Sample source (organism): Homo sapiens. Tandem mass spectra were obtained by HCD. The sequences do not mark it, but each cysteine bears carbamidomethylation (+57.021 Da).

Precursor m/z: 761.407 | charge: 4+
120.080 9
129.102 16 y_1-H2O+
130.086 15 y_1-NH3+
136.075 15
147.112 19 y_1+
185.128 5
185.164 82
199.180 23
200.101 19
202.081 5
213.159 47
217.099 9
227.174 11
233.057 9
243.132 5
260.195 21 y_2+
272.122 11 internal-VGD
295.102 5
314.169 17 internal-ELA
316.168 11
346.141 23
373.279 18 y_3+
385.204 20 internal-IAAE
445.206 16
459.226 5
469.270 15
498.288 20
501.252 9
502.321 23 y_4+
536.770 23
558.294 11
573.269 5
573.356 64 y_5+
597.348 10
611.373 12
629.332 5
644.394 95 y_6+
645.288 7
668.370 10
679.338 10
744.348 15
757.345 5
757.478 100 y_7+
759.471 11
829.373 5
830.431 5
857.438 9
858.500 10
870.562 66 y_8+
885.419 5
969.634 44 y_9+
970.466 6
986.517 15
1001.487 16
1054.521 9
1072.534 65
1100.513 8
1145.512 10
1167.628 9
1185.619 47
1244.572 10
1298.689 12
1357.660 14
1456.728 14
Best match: (ac)-LCELADLQDKEVGDGTTSVVIIAAELLK (strong, 90%)
Mods: acetylation on the N-terminus; Chemical formula: C132H224N32O47S; Calculated mass: 3041.5842 Da; Share of listed intensity explained: 42%; Protein: T-complex protein 1 subunit alpha (TCP1, P17987); Organism: Homo sapiens; Observed mass: 3041.599 Da